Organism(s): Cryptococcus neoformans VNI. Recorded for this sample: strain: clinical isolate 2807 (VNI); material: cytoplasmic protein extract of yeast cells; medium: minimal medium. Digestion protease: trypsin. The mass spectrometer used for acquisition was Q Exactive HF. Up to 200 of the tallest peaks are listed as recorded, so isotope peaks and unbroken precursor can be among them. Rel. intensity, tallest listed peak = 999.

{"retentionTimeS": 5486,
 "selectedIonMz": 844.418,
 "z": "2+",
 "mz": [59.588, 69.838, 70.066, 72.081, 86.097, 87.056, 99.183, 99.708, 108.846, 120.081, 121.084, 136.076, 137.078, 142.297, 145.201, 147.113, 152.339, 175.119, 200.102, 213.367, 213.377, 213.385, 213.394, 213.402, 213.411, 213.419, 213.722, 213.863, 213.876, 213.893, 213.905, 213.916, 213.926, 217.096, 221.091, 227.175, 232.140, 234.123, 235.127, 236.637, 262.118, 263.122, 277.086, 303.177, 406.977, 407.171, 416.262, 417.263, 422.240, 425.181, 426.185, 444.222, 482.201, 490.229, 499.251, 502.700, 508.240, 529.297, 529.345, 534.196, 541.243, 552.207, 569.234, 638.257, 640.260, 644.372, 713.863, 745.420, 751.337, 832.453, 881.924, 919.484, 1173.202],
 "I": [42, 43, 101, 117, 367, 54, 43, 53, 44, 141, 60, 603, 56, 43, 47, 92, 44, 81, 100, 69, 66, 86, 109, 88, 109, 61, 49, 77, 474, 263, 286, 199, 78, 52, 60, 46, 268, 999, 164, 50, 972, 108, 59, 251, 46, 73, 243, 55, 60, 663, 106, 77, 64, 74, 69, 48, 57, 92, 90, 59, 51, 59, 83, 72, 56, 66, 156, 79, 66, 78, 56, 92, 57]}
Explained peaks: y(1) = 175.119 | y(2) = 232.140 | y(3) = 303.177 | y(4) = 416.262 | y(5) = 529.345 | y(6) = 644.372 | y(7) = 745.420 | y(8) = 832.453 | y(9) = 919.484 | y(14)^2 = 713.863 | b(2) = 262.118 | b(3) = 425.181 | b(4) = 482.201 | b(5) = 569.234 | b(3)-H2O = 407.171 | b(5)-NH3 = 552.207 | b(6)-H2O = 638.257 | b(7)-H2O = 751.337 | a(1) = 87.056 | a(2) = 234.123 | a(5) = 541.243 | internal YG = 221.091 | internal IL = 227.175 | imm L/I = 86.097 | imm F = 120.081 | imm Y = 136.076 | imm Y+i = 137.078 | a(2)+i = 235.127 | b(2)+i = 263.122 | y(4)+i = 417.263 | b(3)+i = 426.185
ID: NFYGSSISSTDILAGR
Estimated probability: 99%
Calculated monoisotopic mass: 1686.8213 Da
Explained intensity: 63%
Bonds covered: 13 of 15
Source protein: SH3 domain-containing protein (CNAG_06399, J9VVY7)
Residues: 206-221
Measured neutral mass: 1686.821 Da
Residues whose order the peaks leave open: N1-F2, S6-I7